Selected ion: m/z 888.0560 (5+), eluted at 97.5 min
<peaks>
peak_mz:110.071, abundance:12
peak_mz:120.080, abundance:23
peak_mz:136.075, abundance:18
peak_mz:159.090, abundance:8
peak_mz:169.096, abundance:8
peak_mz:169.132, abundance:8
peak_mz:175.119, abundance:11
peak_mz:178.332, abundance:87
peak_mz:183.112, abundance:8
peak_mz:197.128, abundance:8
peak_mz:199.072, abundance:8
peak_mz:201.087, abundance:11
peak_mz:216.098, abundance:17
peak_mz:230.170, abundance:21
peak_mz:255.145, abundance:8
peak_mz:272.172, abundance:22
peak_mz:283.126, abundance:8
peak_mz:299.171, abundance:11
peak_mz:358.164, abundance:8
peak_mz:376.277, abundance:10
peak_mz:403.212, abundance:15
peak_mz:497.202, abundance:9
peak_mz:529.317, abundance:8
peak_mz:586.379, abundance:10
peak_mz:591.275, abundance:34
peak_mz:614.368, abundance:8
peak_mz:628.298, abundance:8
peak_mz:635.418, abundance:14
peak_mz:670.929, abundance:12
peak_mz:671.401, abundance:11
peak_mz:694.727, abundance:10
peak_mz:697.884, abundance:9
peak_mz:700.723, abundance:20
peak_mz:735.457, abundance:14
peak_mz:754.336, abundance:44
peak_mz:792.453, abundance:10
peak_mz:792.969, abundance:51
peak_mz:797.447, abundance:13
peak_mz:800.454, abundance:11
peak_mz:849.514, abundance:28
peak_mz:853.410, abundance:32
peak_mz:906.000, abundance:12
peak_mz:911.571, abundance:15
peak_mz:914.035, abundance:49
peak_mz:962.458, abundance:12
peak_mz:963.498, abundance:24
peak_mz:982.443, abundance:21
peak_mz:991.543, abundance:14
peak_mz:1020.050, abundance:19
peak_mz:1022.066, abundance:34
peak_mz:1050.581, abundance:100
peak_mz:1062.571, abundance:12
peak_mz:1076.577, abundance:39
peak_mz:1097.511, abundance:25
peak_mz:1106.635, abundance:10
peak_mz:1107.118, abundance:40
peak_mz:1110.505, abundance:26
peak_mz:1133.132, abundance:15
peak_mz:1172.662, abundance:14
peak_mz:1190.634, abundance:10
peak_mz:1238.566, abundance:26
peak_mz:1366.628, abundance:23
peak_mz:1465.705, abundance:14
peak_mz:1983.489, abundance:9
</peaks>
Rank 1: LK[TMT6plex]DINK[TMT6plex]VAEDLESEGLMAEEVQAVQQQEVYGMMPR
Conf.: 99%
Could also be: none found
Mods: a TMT 6/10/11-plex tag on K2 and a TMT 6/10/11-plex tag on K6
Monoisotopic mass: 4435.2479 Da
Error: -1.0 ppm
Bonds covered: 21 of 34
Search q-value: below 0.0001
Species: Homo sapiens
Order not fixed by the main ion series: L1-D3, I4-V7, S13-E14, M17-A23, G31-M32
Identified fragments: 136.075 -> imm Y, 175.119 -> y1, 201.087 -> int. AE, 230.170 -> tag ion, 255.145 -> y2-NH3, 272.172 -> y2, 299.171 -> int. VQA, 403.212 -> y3, 586.379 -> b3, 591.275 -> y5, 635.418 -> b7^2, 670.929 -> b8^2, 700.723 -> b15^3, 735.457 -> b9^2, 754.336 -> y6, 792.969 -> b10^2, 849.514 -> b11^2, 853.410 -> y7, 914.035 -> b12^2, 982.443 -> y8, 1022.066 -> b14^2, 1050.581 -> b15^2, 1107.118 -> b16^2, 1110.505 -> y9, 1238.566 -> y10, 1366.628 -> y11, 1465.705 -> y12

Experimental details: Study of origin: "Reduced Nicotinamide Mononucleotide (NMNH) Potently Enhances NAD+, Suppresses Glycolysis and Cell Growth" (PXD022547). Species sampled: Homo sapiens. The sample: material: cultured cells. Digestion of the proteins employed trypsin. MS instrument: Orbitrap Fusion Lumos | fragmentation: HCD.